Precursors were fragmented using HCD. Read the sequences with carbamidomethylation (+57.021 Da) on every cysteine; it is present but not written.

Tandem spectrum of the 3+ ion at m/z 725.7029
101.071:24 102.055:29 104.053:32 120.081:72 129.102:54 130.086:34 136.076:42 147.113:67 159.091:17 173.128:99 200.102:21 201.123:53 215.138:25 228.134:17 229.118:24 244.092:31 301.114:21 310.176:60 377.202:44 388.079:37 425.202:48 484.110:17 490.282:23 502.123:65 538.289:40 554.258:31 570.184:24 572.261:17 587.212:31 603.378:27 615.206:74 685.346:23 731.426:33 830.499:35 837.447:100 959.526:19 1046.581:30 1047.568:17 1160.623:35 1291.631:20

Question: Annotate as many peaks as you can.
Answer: 101.071 is imm. Q | 102.055 is imm. E | 104.053 is imm. M | 129.102 is y1-H2O | 130.086 is y1-NH3 | 147.113 is y1 | 173.128 is a2 | 200.102 is int(AQ) | 201.123 is b2 | 215.138 is int(LT) | 228.134 is int(LN) | 229.118 is int(EV) | 301.114 is int(NDA) | 377.202 is y3 | 490.282 is y4 | 554.258 is b6-H2O | 572.261 is b6 | 603.378 is y5 | 685.346 is b7 | 731.426 is y6 | 830.499 is y7 | 959.526 is y8 | 1046.581 is y9 | 1160.623 is y10 | 1291.631 is y11

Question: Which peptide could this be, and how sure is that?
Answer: SLNDAALAQMNSEVQLLTEK [very strong]

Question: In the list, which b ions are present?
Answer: b2, b6 and b7.

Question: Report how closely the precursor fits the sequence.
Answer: The error is -0.9 ppm relative to the theoretical m/z of 725.7036.

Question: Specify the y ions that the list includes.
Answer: y1, y3, y4, y5, y6, y7, y8, y9, y10 and y11.